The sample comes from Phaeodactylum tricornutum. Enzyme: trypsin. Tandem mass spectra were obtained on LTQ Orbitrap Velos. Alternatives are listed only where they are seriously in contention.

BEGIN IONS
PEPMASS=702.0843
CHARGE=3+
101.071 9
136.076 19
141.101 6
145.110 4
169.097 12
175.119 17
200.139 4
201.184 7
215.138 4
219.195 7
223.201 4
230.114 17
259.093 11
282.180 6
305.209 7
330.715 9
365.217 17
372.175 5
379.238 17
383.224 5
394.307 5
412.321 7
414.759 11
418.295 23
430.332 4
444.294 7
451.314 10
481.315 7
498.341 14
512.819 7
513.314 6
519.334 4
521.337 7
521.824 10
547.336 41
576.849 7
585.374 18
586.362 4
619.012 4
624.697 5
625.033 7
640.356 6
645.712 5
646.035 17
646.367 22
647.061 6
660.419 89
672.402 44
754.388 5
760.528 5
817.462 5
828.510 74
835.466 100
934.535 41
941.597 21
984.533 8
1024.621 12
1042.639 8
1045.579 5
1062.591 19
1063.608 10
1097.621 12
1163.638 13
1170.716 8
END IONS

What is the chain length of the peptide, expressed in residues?
16 residues.

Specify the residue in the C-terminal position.
Arginine, R.

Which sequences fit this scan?
1) [iTRAQ8plex]-LELPALTQVYSSPLLR [almost certain, 99%]

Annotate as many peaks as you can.
175.119 is y1, 498.341 is y4, 585.374 is y5, 672.402 is y6, 835.466 is y7, 934.535 is y8, 1062.591 is y9, 1163.638 is y10, 418.295 is b1, 547.336 is b2, 660.419 is b3, 828.510 is b5, 941.597 is b6, 1042.639 is b7, 1170.716 is b8, 481.315 is y4-NH3, 817.462 is y7-H2O, 1045.579 is y9-NH3, 1024.621 is b7-H2O, 141.101 is int PA-CO, 169.097 is int PA, 215.138 is int LT, 230.114 is int TQ, 282.180 is int LPA, 101.071 is imm Q, 136.076 is imm Y, 305.209 is tag ion

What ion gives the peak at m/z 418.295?
The peak at m/z 418.295 is the ion b1, which here means the first residue (L), charge 1+.

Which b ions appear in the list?
b1, b2, b3, b5, b6, b7 and b8.